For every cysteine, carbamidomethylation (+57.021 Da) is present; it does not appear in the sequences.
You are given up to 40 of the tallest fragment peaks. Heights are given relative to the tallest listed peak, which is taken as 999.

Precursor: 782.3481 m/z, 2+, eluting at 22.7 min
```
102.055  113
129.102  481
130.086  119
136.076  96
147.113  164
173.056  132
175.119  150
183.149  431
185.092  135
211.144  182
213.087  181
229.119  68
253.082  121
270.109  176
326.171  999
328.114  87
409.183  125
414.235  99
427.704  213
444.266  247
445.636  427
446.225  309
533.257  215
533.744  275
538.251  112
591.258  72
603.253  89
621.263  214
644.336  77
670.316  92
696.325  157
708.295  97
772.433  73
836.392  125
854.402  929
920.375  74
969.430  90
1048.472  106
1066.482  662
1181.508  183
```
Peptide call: [Carbamyl]-EPLDPDPSHSPSDK - secure, 99%
Mods: carbamylation on the N-terminus
Bonds covered: 10 of 13
Protein: Torsin-1A-interacting protein 2 (TOR1AIP2, Q8NFQ8)
Protein's organism: Homo sapiens
Order taken from the database: P7-S8, P11-D13
Fragment annotation: 102.06 is imm. E; 129.10 is y1-H2O; 130.09 is y1-NH3; 147.11 is y1; 173.06 is b1; 183.15 is internal-PL-CO; 185.09 is internal-PS; 211.14 is internal-PL; 213.09 is internal-DP; 229.12 is internal-LD; 270.11 is b2; 326.17 is internal-PLD; 328.11 is internal-DPD; 409.18 is internal-PSHS; 427.70 is y8 2+; 446.23 is y4; 533.26 is y5; 533.74 is y10 2+; 538.25 is internal-PLDPD; 591.26 is y11 2+; 621.26 is internal-PDPSHS; 670.32 is y6; 696.33 is y13 2+; 836.39 is y8-H2O; 854.40 is y8; 969.43 is y9; 1048.47 is y10-H2O; 1066.48 is y10; 1181.51 is y11

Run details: Biological source: Homo sapiens. Sample details: clinical group: histologically normal; time: adult; material: adrenal gland; extract: basic reversed-phase peptide fractionation; method: basic reversed-phase fractionation, LTQ Orbitrap Velos; fraction: 33. The enzyme used for digestion was trypsin. Acquired with HCD fragmentation.